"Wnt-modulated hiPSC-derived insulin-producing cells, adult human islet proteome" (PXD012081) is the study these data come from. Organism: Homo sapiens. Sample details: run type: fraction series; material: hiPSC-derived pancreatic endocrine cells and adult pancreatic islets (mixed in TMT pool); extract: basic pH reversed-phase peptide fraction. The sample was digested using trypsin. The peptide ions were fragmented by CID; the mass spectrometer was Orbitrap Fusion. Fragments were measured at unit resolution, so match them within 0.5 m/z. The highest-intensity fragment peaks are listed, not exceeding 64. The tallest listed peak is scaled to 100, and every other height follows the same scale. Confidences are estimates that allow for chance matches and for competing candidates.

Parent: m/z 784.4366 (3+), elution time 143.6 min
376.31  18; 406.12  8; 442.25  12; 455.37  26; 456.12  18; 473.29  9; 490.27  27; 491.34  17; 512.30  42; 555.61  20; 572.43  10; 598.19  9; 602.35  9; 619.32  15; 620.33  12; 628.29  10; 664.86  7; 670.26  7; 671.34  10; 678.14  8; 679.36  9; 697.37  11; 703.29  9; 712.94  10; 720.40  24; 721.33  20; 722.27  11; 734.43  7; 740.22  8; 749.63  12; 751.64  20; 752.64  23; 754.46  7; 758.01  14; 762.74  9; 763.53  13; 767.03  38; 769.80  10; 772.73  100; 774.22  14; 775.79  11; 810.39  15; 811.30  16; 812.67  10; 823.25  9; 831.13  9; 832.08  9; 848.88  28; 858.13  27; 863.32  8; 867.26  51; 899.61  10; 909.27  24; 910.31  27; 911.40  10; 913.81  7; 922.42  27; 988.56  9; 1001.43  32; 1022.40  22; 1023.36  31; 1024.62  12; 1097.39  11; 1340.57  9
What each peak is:
* 376.31 = y(1)
* 490.27 = y(2)
* 619.32 = y(3)
* 720.40 = y(4)
* 664.86 = y(9)^2
* 442.25 = b(2)
* 697.37 = b(5)
* 810.39 = b(6)
* 512.30 = b(8)^2
* 555.61 = b(9)^2
* 670.26 = b(11)^2
* 473.29 = y(2)-NH3
* 602.35 = y(3)-NH3
* 703.29 = y(4)-NH3
* 679.36 = b(5)-H2O
Match: (tmt)-VLPASLVISDDYQTENK(tmt) at M+1 90%
Chemical formula: C99[13C]8H174N22[15N]2O34; Explained intensity: 22%; Order not fixed by the main ion series: V1-L2, P3-S5, V7-I8, Y12-Q13